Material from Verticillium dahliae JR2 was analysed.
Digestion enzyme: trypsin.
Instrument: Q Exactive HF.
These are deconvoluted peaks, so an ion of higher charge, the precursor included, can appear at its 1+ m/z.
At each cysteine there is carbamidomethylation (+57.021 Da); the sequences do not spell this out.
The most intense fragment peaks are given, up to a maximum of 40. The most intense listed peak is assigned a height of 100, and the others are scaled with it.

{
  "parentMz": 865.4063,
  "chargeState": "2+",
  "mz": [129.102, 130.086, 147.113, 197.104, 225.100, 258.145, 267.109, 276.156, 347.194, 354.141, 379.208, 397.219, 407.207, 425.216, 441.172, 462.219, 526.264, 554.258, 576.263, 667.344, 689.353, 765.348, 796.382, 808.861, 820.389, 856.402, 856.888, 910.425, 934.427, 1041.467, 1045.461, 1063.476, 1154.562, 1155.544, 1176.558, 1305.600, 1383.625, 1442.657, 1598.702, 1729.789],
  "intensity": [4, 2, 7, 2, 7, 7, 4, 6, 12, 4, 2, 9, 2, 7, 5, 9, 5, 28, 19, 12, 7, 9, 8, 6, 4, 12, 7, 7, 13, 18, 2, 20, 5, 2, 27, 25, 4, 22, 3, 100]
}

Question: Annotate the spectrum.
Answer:
147.11 y1+
276.16 y2+
347.19 y3+
462.22 y4+
576.26 y5+
689.35 y6+
820.39 y7+
934.43 y8+
1063.48 y9+
1176.56 y10+
1305.60 y11+
1442.66 y12+
765.35 y13++
808.86 y14++
425.22 b4+
554.26 b5+
667.34 b6+
796.38 b7+
910.43 b8+
1041.47 b9+
1154.56 b10+
1383.63 b12+
129.10 y1-H2O+
130.09 y1-NH3+
258.15 y2-H2O+
1045.46 y9-H2O+
1598.70 y14-H2O+
407.21 b4-H2O+
397.22 a4+
526.26 a5+
856.40 prec-H2O++
856.89 prec-NH3++
197.10 internal SH-CO
225.10 internal SH
267.11 internal HE
354.14 internal SHE
441.17 internal SSHE

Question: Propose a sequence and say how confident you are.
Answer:
  LSSHEIENMINDAEK [secure, 99%]

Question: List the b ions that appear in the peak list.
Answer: b4, b5, b6, b7, b8, b9, b10 and b12.

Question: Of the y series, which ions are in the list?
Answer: y1, y2, y3, y4, y5, y6, y7, y8, y9, y10, y11, y12, y13 and y14.